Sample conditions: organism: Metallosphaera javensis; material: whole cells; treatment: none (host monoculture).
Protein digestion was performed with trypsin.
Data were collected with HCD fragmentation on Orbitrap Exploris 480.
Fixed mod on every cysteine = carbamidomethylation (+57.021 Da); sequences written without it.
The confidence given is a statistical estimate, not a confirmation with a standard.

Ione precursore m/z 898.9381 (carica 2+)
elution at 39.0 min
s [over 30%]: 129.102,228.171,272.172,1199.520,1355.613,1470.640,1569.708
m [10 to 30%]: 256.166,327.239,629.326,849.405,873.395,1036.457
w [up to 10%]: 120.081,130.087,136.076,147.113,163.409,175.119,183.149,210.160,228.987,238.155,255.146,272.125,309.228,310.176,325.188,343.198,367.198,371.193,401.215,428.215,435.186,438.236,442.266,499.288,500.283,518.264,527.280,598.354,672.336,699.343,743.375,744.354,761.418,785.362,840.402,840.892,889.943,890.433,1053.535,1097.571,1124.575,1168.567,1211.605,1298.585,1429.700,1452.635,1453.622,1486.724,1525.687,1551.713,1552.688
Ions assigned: 175.119 y1 +R, 272.172 y2 +P, 401.215 y3 +E, 500.283 y4 +V, 629.326 y5 +E, 744.354 y6 +D, 873.395 y7 +E, 1036.457 y8 +Y, 1199.520 y9 +Y, 1298.585 y10 +V, 1355.613 y11 +G, 1470.640 y12 +N[Deamidated], 1569.708 y13 +V, 785.362 y13 2+, 849.405 y14 2+ +K, 228.171 b2 +VK, 327.239 b3 +V, 442.266 b4 +N[Deamidated], 499.288 b5 +G, 598.354 b6 +V, 761.418 b7 +Y, 1053.535 b9 +YE, 255.146 y2-NH3, 1452.635 y12-H2O, 1453.622 y12-NH3, 1552.688 y13-NH3, 840.402 y14-H2O 2+, 840.892 y14-NH3 2+, 210.160 b2-H2O, 309.228 b3-H2O, 518.264 b9-H2O 2+, 889.943 precursor-H2O 2+, 890.433 precursor-NH3 2+, 272.125 int. VN[Deamidated]G, 343.198 int. KVN[Deamidated], 371.193 int. VN[Deamidated]GV, 435.186 int. N[Deamidated]GVY, 136.076 imm(Y)
Assignment: VKVN[Deamidated]GVYYEDEVEPR, very strong, 99%
Error: -0.7 ppm | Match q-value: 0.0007 | Measured neutral mass: 1795.862 Da